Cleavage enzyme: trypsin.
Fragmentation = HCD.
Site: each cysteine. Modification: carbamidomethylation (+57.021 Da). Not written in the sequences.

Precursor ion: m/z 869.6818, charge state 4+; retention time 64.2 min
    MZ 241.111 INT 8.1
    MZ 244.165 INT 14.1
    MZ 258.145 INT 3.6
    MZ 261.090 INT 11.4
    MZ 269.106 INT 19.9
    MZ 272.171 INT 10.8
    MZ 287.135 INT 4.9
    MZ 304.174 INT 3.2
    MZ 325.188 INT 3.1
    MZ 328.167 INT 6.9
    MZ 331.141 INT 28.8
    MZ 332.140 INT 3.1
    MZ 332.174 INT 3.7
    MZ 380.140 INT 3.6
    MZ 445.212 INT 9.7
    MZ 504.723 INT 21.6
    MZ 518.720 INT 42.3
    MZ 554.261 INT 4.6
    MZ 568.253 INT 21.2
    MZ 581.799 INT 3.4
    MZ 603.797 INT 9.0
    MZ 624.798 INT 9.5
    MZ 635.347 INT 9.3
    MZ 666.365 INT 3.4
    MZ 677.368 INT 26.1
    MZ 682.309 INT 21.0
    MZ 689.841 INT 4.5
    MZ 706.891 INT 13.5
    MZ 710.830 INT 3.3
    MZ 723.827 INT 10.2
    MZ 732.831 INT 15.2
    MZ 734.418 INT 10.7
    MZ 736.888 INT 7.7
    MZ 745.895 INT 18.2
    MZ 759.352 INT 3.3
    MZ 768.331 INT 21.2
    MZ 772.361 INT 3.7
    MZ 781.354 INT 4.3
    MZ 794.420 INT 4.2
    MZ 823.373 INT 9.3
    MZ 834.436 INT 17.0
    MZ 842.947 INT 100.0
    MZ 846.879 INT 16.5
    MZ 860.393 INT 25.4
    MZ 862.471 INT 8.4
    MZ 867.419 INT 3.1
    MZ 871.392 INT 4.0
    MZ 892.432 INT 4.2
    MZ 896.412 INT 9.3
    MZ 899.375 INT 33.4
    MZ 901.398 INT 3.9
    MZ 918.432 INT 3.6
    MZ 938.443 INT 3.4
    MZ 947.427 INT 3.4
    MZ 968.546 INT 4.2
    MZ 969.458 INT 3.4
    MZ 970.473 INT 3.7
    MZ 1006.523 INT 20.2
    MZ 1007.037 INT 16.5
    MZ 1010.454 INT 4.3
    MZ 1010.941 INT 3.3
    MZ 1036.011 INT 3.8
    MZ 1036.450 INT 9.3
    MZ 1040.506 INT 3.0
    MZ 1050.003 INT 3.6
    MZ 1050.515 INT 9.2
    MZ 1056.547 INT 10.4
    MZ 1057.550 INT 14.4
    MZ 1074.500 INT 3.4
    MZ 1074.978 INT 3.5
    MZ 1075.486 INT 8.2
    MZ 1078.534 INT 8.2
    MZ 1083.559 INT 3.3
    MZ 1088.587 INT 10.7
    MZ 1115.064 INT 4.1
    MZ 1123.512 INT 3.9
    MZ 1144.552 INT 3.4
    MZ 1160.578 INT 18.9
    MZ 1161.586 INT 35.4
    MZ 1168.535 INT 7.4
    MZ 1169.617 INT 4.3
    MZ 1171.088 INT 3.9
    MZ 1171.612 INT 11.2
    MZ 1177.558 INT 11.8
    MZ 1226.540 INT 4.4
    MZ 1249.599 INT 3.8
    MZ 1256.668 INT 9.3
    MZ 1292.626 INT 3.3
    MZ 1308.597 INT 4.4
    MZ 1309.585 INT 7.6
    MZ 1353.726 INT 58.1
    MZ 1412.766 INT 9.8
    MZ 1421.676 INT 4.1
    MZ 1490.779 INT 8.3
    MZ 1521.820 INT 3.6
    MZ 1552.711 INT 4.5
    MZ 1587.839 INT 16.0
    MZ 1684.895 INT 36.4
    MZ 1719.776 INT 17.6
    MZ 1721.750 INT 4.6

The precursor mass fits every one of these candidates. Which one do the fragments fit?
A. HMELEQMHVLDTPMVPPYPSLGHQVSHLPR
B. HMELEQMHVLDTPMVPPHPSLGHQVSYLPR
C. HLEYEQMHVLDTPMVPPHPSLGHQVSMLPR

B (HMELEQMHVLDTPMVPPHPSLGHQVSYLPR). Matched b and y fragment ions: 24 for A, 26 for B and 1 for C.

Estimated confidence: 99%
Labelled peaks: y2 (272.171), y5 (635.347), y6 (734.418), y7 (862.471), y9 (1056.547), y11 (1256.668), y12 (1353.726), y12^2+ (677.368), y13 (1490.779), y13^2+ (745.895), y14 (1587.839), y14^2+ (794.420), y15 (1684.895), y15^2+ (842.947), y18^2+ (1006.523), b2 (269.106), b6 (768.331), b7 (899.375), b8^2+ (518.720), b9^2+ (568.253), b10^2+ (624.798), b11^2+ (682.309), b12^2+ (732.831), b13^2+ (781.354), b14^2+ (846.879), b15^2+ (896.412), y13-H2O^2+ (736.888), y15-NH3^2+ (834.436), b3-H2O (380.140), b12-H2O^2+ (723.827), b13-H2O^2+ (772.361), a2 (241.111), internal SLG (258.145), internal ME (261.090), internal PMV (328.167)